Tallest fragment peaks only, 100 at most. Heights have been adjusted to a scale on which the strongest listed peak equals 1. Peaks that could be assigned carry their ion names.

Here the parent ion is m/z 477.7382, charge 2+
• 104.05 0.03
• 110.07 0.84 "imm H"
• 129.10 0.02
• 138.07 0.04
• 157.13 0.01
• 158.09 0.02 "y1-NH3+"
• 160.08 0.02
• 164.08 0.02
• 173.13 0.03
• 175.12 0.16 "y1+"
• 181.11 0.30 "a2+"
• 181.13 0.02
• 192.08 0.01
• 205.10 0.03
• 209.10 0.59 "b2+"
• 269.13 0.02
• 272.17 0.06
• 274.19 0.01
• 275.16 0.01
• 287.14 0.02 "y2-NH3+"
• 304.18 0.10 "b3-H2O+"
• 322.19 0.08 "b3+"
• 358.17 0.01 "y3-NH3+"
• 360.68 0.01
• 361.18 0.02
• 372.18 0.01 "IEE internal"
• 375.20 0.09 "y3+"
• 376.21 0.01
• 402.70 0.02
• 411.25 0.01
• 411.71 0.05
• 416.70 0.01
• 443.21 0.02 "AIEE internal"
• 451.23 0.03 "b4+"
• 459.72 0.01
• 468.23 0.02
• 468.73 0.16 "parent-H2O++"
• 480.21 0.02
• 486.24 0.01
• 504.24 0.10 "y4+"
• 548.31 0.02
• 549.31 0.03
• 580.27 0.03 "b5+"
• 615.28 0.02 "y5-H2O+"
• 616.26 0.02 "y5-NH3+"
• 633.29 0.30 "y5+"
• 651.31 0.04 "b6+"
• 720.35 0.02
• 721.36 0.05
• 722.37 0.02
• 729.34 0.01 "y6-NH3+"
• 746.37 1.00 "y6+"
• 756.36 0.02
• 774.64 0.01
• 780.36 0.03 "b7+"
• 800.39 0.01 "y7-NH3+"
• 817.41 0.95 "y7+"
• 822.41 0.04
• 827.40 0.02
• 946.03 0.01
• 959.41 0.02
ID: HAIEEAER
Reliability: confident, 99%
Monoisotopic mass: 953.4567 Da
Precursor error: +5.4 ppm
Intensity explained: 86%
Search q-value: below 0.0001
Protein match: Chaperone protein ClpB (clpB, Q72AW6)
Protein positions: 489-496
Neutral mass: 953.462 Da
Residues the ladder does not order: none

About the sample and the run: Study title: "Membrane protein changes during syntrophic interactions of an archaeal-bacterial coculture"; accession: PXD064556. The study's record names Nitratidesulfovibrio vulgaris str. Hildenborough and Methanococcus maripaludis S2. Recorded for this sample: material: whole cells; medium: CCMA medium, anaerobic, 37 °C; time: stationary phase. Cleavage enzyme: trypsin. The instrument in this experiment was Orbitrap Exploris 480; ions were fragmented by HCD.